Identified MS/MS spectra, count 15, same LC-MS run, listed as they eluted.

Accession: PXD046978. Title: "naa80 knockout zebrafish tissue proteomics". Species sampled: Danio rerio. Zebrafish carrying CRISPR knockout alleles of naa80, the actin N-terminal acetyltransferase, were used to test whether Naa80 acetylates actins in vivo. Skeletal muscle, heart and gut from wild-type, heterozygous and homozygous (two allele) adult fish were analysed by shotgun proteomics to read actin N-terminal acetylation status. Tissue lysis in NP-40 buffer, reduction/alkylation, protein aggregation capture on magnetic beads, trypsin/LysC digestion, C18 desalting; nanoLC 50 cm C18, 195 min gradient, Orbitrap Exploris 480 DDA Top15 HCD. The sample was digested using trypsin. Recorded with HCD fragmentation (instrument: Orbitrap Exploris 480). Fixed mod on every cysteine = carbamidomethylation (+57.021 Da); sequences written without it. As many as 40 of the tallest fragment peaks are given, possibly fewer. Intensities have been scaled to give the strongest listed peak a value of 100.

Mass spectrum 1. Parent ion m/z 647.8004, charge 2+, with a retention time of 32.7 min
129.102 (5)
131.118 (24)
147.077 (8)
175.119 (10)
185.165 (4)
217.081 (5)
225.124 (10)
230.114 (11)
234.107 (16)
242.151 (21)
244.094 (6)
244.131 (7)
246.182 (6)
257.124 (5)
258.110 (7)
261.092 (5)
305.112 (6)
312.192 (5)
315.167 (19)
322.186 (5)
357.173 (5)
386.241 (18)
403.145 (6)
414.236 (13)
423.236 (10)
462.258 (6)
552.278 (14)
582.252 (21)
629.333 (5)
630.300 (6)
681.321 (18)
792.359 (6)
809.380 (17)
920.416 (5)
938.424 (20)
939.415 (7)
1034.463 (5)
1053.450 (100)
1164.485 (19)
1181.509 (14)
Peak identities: y1 +R 175.119 | y2 +F 322.186 | y3 +T 423.236 | y4 +E 552.278 | y5 +E 681.321 | y6 +Q 809.380 | y7 +E 938.424 | y8 +D 1053.450 | y9 +Q 1181.509 | b2 +IQ 242.151 | b3 +D 357.173 | y6-NH3 792.359 | y7-H2O 920.416 | y9-NH3 1164.485 | y9-H2O^2 582.252 | b2-NH3 225.124 | internal-EQ-CO 230.114 | internal-QD 244.094 | internal-EQ 258.110
Proposed peptide: IQDEQEETFR
Confidence: very strong
Intensity explained: 64%

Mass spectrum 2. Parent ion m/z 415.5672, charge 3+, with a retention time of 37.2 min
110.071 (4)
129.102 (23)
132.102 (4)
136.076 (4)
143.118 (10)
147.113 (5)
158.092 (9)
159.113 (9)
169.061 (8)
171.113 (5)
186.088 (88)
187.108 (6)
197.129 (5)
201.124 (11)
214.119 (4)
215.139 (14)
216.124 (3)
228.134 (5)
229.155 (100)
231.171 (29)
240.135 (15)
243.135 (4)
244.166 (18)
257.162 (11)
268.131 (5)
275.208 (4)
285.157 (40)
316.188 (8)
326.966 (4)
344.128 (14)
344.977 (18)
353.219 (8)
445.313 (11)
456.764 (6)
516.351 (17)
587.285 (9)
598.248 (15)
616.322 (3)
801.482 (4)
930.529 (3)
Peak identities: y1 +K 147.113 | y2 +K 275.208 | y4 +GL 445.313 | y5 +A 516.351 | y8 +GDI 801.482 | y9 +E 930.529 | y1-H2O 129.102 | y9-H2O^2 456.764 | b6-H2O 598.248
Proposed peptide: QSVEGDIAGLKK
Confidence: strong
Intensity explained: 16%

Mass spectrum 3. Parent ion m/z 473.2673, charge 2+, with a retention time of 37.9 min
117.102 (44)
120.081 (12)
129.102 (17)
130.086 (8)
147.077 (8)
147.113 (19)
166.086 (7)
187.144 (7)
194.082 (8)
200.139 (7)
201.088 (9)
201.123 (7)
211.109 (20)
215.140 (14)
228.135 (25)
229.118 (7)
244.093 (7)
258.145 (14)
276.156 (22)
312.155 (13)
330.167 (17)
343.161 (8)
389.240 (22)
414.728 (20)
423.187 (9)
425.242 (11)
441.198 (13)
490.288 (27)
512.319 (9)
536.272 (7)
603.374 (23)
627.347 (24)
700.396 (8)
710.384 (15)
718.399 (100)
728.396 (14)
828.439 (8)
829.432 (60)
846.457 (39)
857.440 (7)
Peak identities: y1 +K 147.113 | y2 +E 276.156 | y3 +L 389.240 | y4 +T 490.288 | y5 +L 603.374 | y6 +D 718.399 | y7 +Q 846.457 | b2 +VQ 228.135 | b3 +D 343.161 | y1-H2O 129.102 | y1-NH3 130.086 | y2-H2O 258.145 | y7-H2O 828.439 | y7-NH3 829.432 | y7-H2O^2 414.728 | b2-NH3 211.109 | a2 200.139 | internal-LT-CO 187.144 | internal-DL-CO 201.123 | internal-LT 215.140 | internal-DL 229.118 | internal-QD 244.093 | internal-DLT-H2O 312.155 | internal-DLT 330.167
Proposed peptide: VQDLTLEK
Confidence: very strong
Intensity explained: 71%

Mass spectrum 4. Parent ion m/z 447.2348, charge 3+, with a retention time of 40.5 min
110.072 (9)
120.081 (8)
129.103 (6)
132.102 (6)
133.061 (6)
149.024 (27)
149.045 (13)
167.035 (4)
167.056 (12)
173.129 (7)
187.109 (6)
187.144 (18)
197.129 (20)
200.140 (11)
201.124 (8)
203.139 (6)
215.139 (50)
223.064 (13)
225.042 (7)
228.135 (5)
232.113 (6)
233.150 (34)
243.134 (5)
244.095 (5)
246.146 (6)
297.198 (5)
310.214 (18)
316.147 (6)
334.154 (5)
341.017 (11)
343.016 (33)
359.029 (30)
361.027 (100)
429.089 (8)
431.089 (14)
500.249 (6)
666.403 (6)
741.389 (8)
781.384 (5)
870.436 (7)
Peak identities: y4 500.249 | y7 +GAL 741.389 | y8 +E 870.436 | b2 +IN 228.135 | y1-H2O 129.103 | a2 200.140 | Imm-H 110.072
Proposed peptide: INELEGALSHEK
Confidence: strong
Intensity explained: 9%

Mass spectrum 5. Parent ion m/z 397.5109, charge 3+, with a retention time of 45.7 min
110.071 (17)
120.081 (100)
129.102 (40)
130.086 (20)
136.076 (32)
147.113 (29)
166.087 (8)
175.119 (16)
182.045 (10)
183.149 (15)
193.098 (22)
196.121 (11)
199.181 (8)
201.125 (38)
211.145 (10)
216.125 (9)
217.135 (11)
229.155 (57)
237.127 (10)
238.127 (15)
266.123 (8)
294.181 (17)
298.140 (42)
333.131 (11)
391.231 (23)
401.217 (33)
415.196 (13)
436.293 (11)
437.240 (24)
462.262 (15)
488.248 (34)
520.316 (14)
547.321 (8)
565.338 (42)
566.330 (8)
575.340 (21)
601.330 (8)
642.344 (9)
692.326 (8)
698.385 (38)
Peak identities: y1 +K 147.113 | y2 +F 294.181 | y3 +P 391.231 | y3^2 196.121 | y4 +A 462.262 | y6 +DD 692.326 | y7^2 +H 415.196 | y1-H2O 129.102 | y1-NH3 130.086 | b3-CH4SO 298.140 | Imm-H 110.071 | Imm-F 120.081
Proposed peptide: DM[Oxidation]VHDDAPFK
Confidence: very strong
Intensity explained: 39%

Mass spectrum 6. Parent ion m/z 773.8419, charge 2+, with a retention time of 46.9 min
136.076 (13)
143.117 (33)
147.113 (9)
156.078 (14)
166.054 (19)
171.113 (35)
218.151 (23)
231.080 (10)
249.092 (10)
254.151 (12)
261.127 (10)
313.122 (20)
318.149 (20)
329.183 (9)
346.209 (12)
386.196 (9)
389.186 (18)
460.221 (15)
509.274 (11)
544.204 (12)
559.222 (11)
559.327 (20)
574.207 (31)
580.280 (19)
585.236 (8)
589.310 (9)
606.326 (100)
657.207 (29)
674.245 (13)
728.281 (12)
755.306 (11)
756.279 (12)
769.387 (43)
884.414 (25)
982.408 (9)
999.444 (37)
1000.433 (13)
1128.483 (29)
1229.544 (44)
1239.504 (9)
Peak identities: y1 +K 147.113 | y2 +A 218.151 | y3 +Q 346.209 | y4 +Y 509.274 | y5 +P 606.326 | y6 +Y 769.387 | y7 +D 884.414 | y8 +D 999.444 | y9 +E 1128.483 | y10 +T 1229.544 | b2 +GL 171.113 | b3 +M[Oxidation] 318.149 | y3-NH3 329.183 | y8-NH3 982.408 | b3-CH4SO 254.151 | a2 143.117 | internal-M[Oxidation]T-H2O 231.080 | internal-M[Oxidation]T 249.092 | internal-LM[Oxidation] 261.127 | internal-PYQ 389.186 | internal-PYQA 460.221 | Imm-Y 136.076
Proposed peptide: GLM[Oxidation]TEDDYPYQAK
Confidence: very strong
Intensity explained: 66%

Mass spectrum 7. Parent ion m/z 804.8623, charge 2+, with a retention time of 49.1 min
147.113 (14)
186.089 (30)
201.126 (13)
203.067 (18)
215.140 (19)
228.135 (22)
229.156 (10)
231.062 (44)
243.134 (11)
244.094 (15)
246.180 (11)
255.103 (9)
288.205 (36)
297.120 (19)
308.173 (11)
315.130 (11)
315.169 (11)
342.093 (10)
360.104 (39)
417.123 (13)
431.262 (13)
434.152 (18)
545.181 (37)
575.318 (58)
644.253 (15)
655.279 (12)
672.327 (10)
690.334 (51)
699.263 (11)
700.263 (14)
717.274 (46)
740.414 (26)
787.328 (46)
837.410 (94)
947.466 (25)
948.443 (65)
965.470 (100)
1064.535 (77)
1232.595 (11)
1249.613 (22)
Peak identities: y1 +K 147.113 | y2 +V 246.180 | y4 +GQ 431.262 | y6 +GS 575.318 | y7 +D 690.334 | y8 +F 837.410 | y9 +Q 965.470 | y10 +V 1064.535 | y12 +GQ 1249.613 | b2 +DD 231.062 | b3 +E 360.104 | b4 +G 417.123 | b5 +Q 545.181 | b6 +V 644.253 | y2-NH3 229.156 | y7-H2O 672.327 | y9-H2O 947.466 | y9-NH3 948.443 | y12-NH3 1232.595 | b3-H2O 342.093 | a2 203.067 | internal-GQ 186.089 | internal-QV 228.135 | internal-EGQ-H2O 297.120 | internal-EGQ 315.130
Proposed peptide: DDEGQVQFDGSGQVK
Confidence: very strong
Intensity explained: 73%

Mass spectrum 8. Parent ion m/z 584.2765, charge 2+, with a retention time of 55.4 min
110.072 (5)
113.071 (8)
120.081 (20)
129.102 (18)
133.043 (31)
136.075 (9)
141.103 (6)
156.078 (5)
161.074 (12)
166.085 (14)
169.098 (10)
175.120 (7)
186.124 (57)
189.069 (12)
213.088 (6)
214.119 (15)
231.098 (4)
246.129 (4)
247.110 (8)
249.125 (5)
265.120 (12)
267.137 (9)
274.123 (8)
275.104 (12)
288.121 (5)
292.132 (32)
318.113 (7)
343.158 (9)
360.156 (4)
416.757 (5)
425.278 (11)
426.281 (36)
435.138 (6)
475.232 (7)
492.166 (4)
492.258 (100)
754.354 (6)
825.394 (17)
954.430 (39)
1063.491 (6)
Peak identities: y1 +R 175.120 | y4 +PGY 492.258 | y6 +FD 754.354 | y7 +A 825.394 | y8 +E 954.430 | b2 +NV 214.119 | b3 +E 343.158 | y4-NH3 475.232 | a2 186.124 | internal-DP 213.088 | internal-FDP 360.156 | Imm-F 120.081 | Imm-Y 136.075
Proposed peptide: NVEAFDPGYR
Confidence: very strong
Intensity explained: 50%

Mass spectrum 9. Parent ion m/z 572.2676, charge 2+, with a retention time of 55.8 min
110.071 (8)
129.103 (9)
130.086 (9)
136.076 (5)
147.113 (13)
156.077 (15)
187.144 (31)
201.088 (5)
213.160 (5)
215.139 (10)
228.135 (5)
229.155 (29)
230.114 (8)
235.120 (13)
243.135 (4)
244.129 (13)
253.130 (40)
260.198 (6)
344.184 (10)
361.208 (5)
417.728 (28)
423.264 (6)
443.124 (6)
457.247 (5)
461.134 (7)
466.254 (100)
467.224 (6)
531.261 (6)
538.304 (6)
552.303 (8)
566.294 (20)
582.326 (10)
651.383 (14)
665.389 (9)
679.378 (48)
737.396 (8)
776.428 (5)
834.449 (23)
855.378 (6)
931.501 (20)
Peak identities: y1 +K 147.113 | y2 +L 260.198 | y3 +Y 423.264 | y4 +E 552.303 | y5 +L 665.389 | y1-H2O 129.103 | y1-NH3 130.086 | b4-H2O 461.134 | Imm-Y 136.076
Proposed peptide: EDSM[Oxidation]LEYLK
Confidence: strong
Intensity explained: 12%

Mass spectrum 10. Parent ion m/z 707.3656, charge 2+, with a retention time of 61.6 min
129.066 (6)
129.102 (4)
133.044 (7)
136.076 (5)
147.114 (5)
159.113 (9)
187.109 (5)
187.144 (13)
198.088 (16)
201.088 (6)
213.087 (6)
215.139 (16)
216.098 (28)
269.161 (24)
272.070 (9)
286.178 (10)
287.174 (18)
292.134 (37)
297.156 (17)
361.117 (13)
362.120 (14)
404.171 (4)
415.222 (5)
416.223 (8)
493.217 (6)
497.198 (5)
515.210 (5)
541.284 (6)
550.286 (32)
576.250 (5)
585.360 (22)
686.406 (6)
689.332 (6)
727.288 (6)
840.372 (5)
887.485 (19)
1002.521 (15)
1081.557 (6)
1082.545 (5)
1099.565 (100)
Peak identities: y1 +K 147.114 | y5 585.360 | y6 +T 686.406 | y8 +SN 887.485 | y9 +D 1002.521 | y10 +P 1099.565 | y10^2 550.286 | b2 +AG 129.066 | b3 +S 216.098 | y1-H2O 129.102 | y10-H2O 1081.557 | y10-NH3 1082.545 | y10-H2O^2 541.284 | b3-H2O 198.088 | b4-H2O 297.156 | internal-SV-CO 159.113 | internal-SV 187.109 | internal-PD 213.087 | internal-PDSNT 515.210
Proposed peptide: AGSVPDSNTPDILK
Confidence: very strong
Intensity explained: 58%

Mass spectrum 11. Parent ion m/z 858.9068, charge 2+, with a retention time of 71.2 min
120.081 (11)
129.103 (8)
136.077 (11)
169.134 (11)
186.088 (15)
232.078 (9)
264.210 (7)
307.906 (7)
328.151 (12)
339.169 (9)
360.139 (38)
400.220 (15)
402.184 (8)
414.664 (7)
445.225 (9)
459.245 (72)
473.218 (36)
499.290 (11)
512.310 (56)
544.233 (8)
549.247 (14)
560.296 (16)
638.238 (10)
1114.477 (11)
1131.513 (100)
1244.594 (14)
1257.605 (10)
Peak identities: y4 549.247 | y10 1131.513 | y11 +I 1244.594 | b2 +AC 232.078 | b3 +Q 360.139 | b4 +L 473.218 | y1-H2O 129.103 | y10-NH3 1114.477 | a4 445.225 | internal-AN 186.088 | internal-CQL 402.184
Proposed peptide: ACQLIPDEGLANQCK
Confidence: strong
Intensity explained: 49%

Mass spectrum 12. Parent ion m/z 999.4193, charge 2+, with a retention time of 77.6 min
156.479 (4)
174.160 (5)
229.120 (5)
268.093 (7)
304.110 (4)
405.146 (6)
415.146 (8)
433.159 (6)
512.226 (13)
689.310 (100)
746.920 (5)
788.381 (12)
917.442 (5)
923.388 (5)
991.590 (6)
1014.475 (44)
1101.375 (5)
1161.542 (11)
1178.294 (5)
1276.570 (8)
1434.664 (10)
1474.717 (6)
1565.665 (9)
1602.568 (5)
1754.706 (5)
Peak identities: y6 689.310 | y7 +V 788.381 | y9 +PE 1014.475 | y10 +F 1161.542 | y11 +D 1276.570 | y14 +MGT 1565.665 | b3 +ESS 304.110 | b4 +E 433.159 | b4-H2O 415.146 | internal-EV 229.120 | internal-SEMG 405.146
Proposed peptide: ESSEMGTDFPEVPNDESK
Confidence: strong
Intensity explained: 72%

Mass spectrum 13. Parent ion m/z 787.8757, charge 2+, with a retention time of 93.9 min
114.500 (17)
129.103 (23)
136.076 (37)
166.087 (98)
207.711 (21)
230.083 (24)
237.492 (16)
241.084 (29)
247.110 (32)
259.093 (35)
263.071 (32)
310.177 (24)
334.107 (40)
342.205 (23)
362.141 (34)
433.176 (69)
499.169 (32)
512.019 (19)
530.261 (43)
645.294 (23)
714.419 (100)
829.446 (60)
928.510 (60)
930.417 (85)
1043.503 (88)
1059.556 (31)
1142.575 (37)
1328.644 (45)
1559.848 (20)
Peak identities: y2 +YK 310.177 | y4 +GY 530.261 | y5 +D 645.294 | y8 +GDI 930.417 | y9 +I 1043.503 | y10 +V 1142.575 | y12 +DA 1328.644 | b2 +VM[Oxidation] 247.110 | b3 +D 362.141 | b4 +A 433.176 | y1-H2O 129.103 | internal-M[Oxidation]D 263.071 | internal-M[Oxidation]DA 334.107 | Imm-Y 136.076
Proposed peptide: VM[Oxidation]DAVIGDIDGYYK
Confidence: very strong
Intensity explained: 51%

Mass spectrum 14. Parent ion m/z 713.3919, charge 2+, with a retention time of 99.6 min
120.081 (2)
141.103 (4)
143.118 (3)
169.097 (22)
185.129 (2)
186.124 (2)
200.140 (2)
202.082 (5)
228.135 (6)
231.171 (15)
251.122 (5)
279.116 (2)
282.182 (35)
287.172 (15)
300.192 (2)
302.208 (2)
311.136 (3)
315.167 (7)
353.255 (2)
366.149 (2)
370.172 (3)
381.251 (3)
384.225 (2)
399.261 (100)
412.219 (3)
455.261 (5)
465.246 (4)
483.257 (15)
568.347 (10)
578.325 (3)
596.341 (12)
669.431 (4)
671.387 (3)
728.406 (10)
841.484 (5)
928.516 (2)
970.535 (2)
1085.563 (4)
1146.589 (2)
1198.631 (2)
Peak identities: y6 671.387 | y7 +G 728.406 | y8 +I 841.484 | y9 +E 970.535 | y10 +D 1085.563 | y11 +I 1198.631 | b2 +LN 228.135 | a2 200.140
Proposed peptide: LNIDEIGPQALSR
Confidence: strong
Intensity explained: 10%

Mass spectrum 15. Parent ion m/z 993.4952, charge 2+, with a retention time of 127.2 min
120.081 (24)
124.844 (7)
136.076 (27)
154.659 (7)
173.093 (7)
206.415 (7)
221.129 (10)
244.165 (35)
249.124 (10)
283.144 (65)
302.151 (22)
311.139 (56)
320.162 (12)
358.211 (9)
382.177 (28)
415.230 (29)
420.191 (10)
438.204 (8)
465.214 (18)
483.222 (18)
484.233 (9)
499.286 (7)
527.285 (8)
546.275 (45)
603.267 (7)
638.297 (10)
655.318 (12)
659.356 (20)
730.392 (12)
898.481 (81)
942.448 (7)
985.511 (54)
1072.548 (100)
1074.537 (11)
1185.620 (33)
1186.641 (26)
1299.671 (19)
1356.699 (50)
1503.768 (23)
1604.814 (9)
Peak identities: y2 +PK 244.165 | y3 +N 358.211 | y4 +G 415.230 | y5 +M 546.275 | y6 +I 659.356 | y7 +A 730.392 | y9 +PA 898.481 | y10 +S 985.511 | y11 +S 1072.548 | y12 +L 1185.620 | y13 +N 1299.671 | y14 +G 1356.699 | y15 +F 1503.768 | y16 +T 1604.814 | b2 +YF 311.139 | b3 +A 382.177 | b4 +T 483.222 | b4-H2O 465.214 | a2 283.144 | internal-AT 173.093 | internal-TF-CO 221.129 | internal-TF 249.124 | internal-IMG 302.151 | internal-FAT 320.162 | internal-TFGN 420.191 | Imm-F 120.081 | Imm-Y 136.076
Proposed peptide: YFATFGNLSSPAAIMGNPK
Confidence: very strong
Intensity explained: 87%